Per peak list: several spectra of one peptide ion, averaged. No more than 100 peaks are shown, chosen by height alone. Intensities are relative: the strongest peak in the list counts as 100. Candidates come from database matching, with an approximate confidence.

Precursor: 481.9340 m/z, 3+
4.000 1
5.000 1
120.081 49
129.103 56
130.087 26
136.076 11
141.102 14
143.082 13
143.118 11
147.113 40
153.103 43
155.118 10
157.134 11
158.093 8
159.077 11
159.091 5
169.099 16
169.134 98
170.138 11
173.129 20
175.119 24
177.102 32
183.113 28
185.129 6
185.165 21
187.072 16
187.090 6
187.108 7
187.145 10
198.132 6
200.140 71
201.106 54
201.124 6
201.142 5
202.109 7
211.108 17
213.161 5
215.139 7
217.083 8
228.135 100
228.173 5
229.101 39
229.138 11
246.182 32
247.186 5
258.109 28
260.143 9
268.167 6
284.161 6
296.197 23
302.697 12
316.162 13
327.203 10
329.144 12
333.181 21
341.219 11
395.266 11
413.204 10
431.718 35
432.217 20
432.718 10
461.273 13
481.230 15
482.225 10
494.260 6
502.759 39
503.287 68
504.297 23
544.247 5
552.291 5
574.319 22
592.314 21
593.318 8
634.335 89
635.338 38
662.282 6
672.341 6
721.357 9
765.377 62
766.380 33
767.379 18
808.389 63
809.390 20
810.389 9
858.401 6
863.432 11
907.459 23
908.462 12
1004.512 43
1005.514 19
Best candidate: INIVPVSEMKGEK (firm)
Modified residues: none | Monoisotopic mass: 1442.7803 Da | Share of listed intensity explained: 37% | Residues whose order the peaks leave open: I1-N2, G11-E12
Peak identities:
y1-H2O	129.10
y1-NH3	130.09
y1	147.11
a2	200.14
a2 13C	201.14
b2-NH3	211.11
b2	228.14
b2 13C	229.14
PVS internal	284.16
VPV internal	296.20
NIV internal	327.20
y3	333.18
b3	341.22
PVSE internal	413.20
y4	461.27
y9^2	502.76
PVSEM internal	544.25
y10^2	552.29
y5	592.31
y5 13C	593.32
PVSEMK internal	672.34
y6	721.36
y7	808.39
y7 13C	809.39
y7 13C2	810.39
y8	907.46
y8 13C	908.46
y9	1004.51
y9 13C	1005.51

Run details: Sample organism: Escherichia coli. Fragmentation method: HCD.